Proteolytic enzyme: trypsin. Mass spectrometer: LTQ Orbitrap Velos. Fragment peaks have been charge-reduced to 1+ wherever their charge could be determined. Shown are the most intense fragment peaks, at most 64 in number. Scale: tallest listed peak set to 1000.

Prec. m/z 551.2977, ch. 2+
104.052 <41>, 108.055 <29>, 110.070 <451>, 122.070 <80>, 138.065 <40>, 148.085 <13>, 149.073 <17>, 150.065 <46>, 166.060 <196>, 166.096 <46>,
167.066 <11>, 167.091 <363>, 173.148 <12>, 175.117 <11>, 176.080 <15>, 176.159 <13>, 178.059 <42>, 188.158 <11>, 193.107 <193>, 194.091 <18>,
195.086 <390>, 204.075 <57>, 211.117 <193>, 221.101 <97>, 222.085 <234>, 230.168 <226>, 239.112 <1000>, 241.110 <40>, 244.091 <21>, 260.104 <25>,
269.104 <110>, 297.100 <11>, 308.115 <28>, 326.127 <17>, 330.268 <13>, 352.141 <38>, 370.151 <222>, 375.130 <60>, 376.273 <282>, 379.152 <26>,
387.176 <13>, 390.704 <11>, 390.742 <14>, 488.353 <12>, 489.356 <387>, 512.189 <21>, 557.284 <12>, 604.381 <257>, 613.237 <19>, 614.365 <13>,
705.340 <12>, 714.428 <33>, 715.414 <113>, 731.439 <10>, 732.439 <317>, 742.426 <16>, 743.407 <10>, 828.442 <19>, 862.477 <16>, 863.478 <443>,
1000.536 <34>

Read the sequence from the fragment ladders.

Precursor at m/z 551.2977 and 2+, hence neutral mass 1100.581 Da.

From a start of water plus a proton (19.018), the y ions read from the C-terminal end:
y1 376.273: +357.255 = K(+229.16)
y2 489.356: +113.083 = L/I
y3 604.381: +115.025 = D
y4 732.439: +128.058 = Q
y5 863.478: +131.039 = M
y6 1000.536: +137.058 = H
Subtract the last y ion from the whole peptide (MH+): 101.05 = T

b ions in order from the N-terminus, measured from a proton (1.007):
b2 239.112: +238.105 = tentatively H + T, order unknown
b3 370.151: +131.039 = M
b5 613.237: +243.086 = tentatively D + Q, or E + N, or G + W, order unknown
How far from the last b ion to MH+ minus water? 470.34 = tentatively K(+229.16) + L/I, order unknown

We match the spectrum to THMQDLK[TMT6plex], calculated mass 1100.585 Da. These steps cannot tell L from I.

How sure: 0.99
Fragment assignments: 104.052 is imm M | 110.070 is imm H | 211.117 is a2 | 221.101 is b2-H2O | 230.168 is tag ion | 239.112 is b2 | 241.110 is int HM-CO | 244.091 is int QD | 260.104 is int MQ | 269.104 is int HM | 352.141 is b3-H2O | 370.151 is b3 | 375.130 is int MQD | 376.273 is y1 | 489.356 is y2 | 512.189 is int HMQD | 604.381 is y3 | 613.237 is b5 | 714.428 is y4-H2O | 715.414 is y4-NH3 | 732.439 is y4 | 863.478 is y5 | 1000.536 is y6